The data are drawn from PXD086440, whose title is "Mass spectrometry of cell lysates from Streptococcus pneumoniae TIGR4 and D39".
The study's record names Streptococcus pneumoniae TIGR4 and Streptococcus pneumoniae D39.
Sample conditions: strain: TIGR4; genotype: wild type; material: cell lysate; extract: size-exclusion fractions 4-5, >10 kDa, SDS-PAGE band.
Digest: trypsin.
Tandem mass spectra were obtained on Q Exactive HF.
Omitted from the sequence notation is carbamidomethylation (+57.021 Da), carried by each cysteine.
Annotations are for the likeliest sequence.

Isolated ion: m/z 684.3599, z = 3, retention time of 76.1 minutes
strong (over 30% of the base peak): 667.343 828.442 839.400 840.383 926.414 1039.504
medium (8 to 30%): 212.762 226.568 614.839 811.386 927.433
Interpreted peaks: 667.343 [y5]; 839.400 [y7]; 926.414 [y8]; 1039.504 [y9]; 828.442 [b7]
Proposed peptide: KTEELINLALSGDTEVYR, 90%
Molecular formula: C89H147N23O32 | Error: -0.2 ppm | Cleavages seen: 5 of 17 | Source protein: PTS system, fructose specific IIABC components (SPD_0773, A0A0H2ZN94) | Species: Streptococcus pneumoniae | Order not shown by the fragments: K1-N7, L8-A9, G12-D13, T14-R18